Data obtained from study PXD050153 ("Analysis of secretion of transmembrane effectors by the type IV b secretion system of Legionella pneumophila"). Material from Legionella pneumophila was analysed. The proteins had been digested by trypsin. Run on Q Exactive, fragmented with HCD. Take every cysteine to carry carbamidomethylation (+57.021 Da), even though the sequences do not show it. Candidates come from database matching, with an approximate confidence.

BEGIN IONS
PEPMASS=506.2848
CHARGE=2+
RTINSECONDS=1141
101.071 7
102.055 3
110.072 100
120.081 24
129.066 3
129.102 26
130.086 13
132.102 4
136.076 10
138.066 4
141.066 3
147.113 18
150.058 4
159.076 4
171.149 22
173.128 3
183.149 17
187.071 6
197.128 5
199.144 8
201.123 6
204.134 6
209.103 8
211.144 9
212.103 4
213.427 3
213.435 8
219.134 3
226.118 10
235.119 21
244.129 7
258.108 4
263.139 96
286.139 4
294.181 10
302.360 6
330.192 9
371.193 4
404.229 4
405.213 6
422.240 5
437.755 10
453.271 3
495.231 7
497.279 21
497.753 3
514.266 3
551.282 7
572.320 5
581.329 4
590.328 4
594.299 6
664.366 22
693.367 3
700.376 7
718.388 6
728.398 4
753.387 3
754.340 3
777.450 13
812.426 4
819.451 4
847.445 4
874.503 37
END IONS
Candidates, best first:
  HPILEQFK [confident]
Modified residues: none
Error: +0.1 ppm
Cleavages seen: 7 of 7
Measured neutral mass: 1010.555 Da
Order not shown by the fragments: none
Ions assigned:
147.113	y1
294.181	y2
422.240	y3
551.282	y4
664.366	y5
777.450	y6
874.503	y7
437.755	y7²⁺
235.119	b2
590.328	b5
718.388	b6
129.102	y1-H2O
130.086	y1-NH3
404.229	y3-H2O
405.213	y3-NH3
330.192	b3-H2O
572.320	b5-H2O
700.376	b6-H2O
847.445	b7-H2O
497.279	prec-H2O²⁺
183.149	internal PI-CO
211.144	internal PI
258.108	internal EQ
371.193	internal LEQ
453.271	internal PILE
581.329	internal PILEQ
728.398	internal PILEQF
101.071	imm. Q
102.055	imm. E
110.072	imm. H
120.081	imm. F